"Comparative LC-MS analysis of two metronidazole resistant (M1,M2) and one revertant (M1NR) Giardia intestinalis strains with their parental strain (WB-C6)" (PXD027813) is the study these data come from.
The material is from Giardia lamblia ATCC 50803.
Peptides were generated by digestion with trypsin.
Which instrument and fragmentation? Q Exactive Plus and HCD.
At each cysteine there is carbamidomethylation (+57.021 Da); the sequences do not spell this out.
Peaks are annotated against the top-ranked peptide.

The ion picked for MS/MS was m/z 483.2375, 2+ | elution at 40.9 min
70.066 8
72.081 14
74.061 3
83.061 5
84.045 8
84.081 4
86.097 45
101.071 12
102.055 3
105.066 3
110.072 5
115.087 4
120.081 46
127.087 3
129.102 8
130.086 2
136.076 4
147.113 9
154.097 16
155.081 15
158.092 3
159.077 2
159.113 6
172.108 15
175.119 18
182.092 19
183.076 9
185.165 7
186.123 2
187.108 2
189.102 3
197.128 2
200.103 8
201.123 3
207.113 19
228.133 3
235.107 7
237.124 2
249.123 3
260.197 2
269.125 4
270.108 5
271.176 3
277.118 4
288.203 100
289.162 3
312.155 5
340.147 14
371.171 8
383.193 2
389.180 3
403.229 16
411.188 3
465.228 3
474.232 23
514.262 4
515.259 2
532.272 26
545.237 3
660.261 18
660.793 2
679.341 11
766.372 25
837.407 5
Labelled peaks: 175.12 is y1 +R | 288.20 is y2 +I | 403.23 is y3 +D | 532.27 is y4 +E | 679.34 is y5 +F | 766.37 is y6 +S | 837.41 is y7 +A | 200.10 is b2 +QA | 158.09 is y1-NH3 | 271.18 is y2-NH3 | 514.26 is y4-H2O | 182.09 is b2-H2O | 183.08 is b2-NH3 | 269.13 is b3-H2O | 270.11 is b3-NH3 | 545.24 is b5-H2O | 660.26 is b6-H2O | 101.07 is a1 | 172.11 is a2 | 474.23 is precursor-H2O++ | 159.08 is internal AS | 207.11 is internal SF-CO | 235.11 is internal SF | 249.12 is internal FE-CO | 277.12 is internal FE | 84.05 is Imm-E-H2O | 86.10 is Imm-L/I | 102.06 is Imm-E | 120.08 is Imm-F
Possible identities:
1. QASFEDIR - 99%
Formula: C41H64N12O15
Calculated monoisotopic mass: 964.4614 Da
Precursor error: -1.0 ppm
Cleavages seen: 7 of 7
Neutral mass: 964.460 Da